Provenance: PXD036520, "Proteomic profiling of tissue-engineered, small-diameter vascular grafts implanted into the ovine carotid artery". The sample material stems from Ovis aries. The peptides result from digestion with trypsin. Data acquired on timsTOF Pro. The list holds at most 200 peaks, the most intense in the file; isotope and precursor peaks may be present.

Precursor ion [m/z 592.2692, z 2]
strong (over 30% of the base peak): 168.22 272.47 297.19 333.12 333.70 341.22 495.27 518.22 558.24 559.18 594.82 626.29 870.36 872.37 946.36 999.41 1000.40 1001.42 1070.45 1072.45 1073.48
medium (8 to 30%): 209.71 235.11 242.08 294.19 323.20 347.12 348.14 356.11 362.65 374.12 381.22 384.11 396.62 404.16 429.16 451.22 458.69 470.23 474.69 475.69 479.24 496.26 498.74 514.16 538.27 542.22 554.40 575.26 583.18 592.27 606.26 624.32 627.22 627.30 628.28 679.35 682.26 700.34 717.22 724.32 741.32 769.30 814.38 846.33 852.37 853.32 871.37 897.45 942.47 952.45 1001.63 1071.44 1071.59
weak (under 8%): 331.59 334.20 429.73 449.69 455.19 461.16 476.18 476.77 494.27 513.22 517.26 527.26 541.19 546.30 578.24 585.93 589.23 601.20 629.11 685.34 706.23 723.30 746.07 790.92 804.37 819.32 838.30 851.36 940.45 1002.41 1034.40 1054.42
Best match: ALEEANDMYK - strong
Formula: C50H78N12O19S | Backbone bonds with an ion: 4 of 9 | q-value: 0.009
Explained peaks: [(362.65, "y6-NH3++"), (592.27, "precursor++"), (628.28, "b6"), (723.30, "y6-H2O"), (741.32, "y6"), (852.37, "y7-H2O"), (870.36, "y7"), (871.37, "y7 M+1"), (999.41, "y8"), (1000.40, "y8 M+1")]